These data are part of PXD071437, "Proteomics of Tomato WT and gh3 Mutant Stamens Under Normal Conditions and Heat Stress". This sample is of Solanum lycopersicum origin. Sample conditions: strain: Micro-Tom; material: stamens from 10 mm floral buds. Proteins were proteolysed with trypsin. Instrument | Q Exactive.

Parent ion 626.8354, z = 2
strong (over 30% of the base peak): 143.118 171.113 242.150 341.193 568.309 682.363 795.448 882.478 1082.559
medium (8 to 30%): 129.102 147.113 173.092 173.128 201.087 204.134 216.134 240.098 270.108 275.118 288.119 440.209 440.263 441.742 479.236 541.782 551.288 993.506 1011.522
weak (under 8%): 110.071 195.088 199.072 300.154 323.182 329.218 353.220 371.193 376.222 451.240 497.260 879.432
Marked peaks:
| m/z | ion |
|---|---|
| 147.113 | y1 +K |
| 204.134 | y2 +G |
| 341.193 | y3 +H |
| 440.263 | y4 +V |
| 682.363 | y7 +GGQ |
| 795.448 | y8 +I |
| 882.478 | y9 +S |
| 441.742 | y9²⁺ |
| 1011.522 | y10 +E |
| 1082.559 | y11 +A |
| 541.782 | y11²⁺ |
| 171.113 | b2 +AV |
| 242.150 | b3 +A |
| 371.193 | b4 +E |
| 129.102 | y1-H2O |
| 323.182 | y3-H2O |
| 551.288 | y5-NH3 |
| 993.506 | y10-H2O |
| 497.260 | y10-H2O²⁺ |
| 440.209 | b5-H2O |
| 143.118 | a2 |
| 173.092 | internal-AE-CO |
| 195.088 | internal-HG |
| 201.087 | internal-AE |
| 270.108 | internal-AES-H2O |
| 288.119 | internal-AES |
| 300.154 | internal-VAE |
| 110.071 | imm H |
ID: AVAESIGGQVHGK (prob. 99%)
Formula: C53H89N17O18; Bonds covered: 9 of 12; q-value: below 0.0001; From protein: SMP domain-containing protein (LOC101246866, A0A3Q7EMP6); Organism: Solanum lycopersicum; Measured neutral mass: 1251.656 Da; Order taken from the database: A1-V2, G7-Q9